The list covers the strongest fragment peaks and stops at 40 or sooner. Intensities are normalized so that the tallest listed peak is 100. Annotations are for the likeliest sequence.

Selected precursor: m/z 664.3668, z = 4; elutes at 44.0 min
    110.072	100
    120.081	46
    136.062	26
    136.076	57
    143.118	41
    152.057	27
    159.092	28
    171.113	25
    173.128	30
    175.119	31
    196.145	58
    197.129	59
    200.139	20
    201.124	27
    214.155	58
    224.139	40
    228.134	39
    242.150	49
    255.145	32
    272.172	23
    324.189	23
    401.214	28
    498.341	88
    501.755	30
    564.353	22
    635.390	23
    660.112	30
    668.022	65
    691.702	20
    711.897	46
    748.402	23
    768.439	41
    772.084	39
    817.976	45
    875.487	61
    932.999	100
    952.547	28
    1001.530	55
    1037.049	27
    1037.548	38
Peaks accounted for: {"y1 +R": 175.12, "y2 +P": 272.17, "y4 +LL": 498.34, "y8": 952.55, "y11^2 +WQR": 711.90, "y12^2 +L": 768.44, "y13^2 +V": 817.98, "y14^2 +D": 875.49, "y15^2 +D": 933.00, "y16^2 +H": 1001.53, "y16^3": 668.02, "y17^2 +A": 1037.05, "y17^3": 691.70, "y19^3 +GL": 748.40, "y20^3 +A": 772.08, "b2 +QL": 242.15, "y2-17": 255.15, "b2-18": 224.14, "b3-17": 324.19, "b6-18": 564.35, "b7-18": 635.39, "b10-18^2": 501.76, "a2": 214.16, "precursor-17^4": 660.11, "int VA-28": 143.12, "int VA": 171.11, "int VAG": 228.13, "immonium H": 110.07, "immonium W": 159.09, "y17^2 M+1": 1037.55}
Top candidate: QLVAGLAHDDVLWQRPELDLLPR (firm, 99%)
Mods: none; Formula: C120H192N34O34; Theoretical neutral mass: 2653.4340 Da; Intensity explained: 77%; Bonds covered: 14 of 22; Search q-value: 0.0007; Neutral mass: 2653.438 Da; Order not shown by the fragments: Q1-L2, G5-L6, W13-R15, P16-D19

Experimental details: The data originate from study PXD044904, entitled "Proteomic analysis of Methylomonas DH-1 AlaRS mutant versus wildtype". The sample was prepared from Methylomonas sp. The sample: strain: DH-1; material: cells; medium: nitrate mineral salts medium with 20% methane. Protein cleavage by trypsin. Measured on Q Exactive Plus (HCD).